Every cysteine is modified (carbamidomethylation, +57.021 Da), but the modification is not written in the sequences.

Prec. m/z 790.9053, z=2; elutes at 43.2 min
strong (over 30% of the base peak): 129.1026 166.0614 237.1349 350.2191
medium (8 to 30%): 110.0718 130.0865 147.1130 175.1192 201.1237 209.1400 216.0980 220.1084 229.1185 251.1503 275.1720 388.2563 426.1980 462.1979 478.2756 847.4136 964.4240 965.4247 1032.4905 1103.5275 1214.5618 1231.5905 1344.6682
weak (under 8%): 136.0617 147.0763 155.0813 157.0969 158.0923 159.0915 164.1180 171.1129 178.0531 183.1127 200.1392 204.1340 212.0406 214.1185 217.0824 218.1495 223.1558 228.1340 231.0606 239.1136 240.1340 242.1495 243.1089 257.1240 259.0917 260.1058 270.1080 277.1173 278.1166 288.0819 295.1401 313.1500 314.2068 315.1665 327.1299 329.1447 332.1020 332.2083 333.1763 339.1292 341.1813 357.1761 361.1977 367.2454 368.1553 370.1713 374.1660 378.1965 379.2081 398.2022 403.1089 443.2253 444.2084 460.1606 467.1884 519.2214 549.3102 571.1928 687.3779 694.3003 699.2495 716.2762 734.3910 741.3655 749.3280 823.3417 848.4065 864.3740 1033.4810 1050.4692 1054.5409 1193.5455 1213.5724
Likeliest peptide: VHLQAGQCGNQIGAK
Conf.: 50%
Other candidates: VHIQAGQCGNQIGAK (prob. 50%)
Ion assignments, assuming the first: y1+ = 147.1130; y2+ = 218.1495; y3+ = 275.1720; y4+ = 388.2563; y7+ = 687.3779; y8+ = 847.4136; y10+ = 1032.4905; y11+ = 1103.5275; y12+ = 1231.5905; y13+ = 1344.6682; y14++ = 741.3655; b2+ = 237.1349; b3+ = 350.2191; b4+ = 478.2756; b5+ = 549.3102; b7+ = 734.3910; b11+ = 1193.5455; y1-H2O+ = 129.1026; y1-NH3+ = 130.0865; y2-H2O+ = 200.1392; y2-NH3+ = 201.1237; y12-NH3+ = 1214.5618; b3-H2O+ = 332.2083; a2+ = 209.1400; int IG = 171.1129; int HL-CO = 223.1558; int LQ = 242.1495; int NQ = 243.1089; int HL = 251.1503; int QAG = 257.1240; int CGN = 332.1020; int HLQ = 379.2081; int QCGN = 460.1606; Imm-H = 110.0718

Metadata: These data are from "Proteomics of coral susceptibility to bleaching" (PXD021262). Sample details: organism: Montipora capitata; material: coral tissue and skeletal matrix. The digest was prepared with trypsin. The instrument in this experiment was Q Exactive; ions were fragmented by HCD.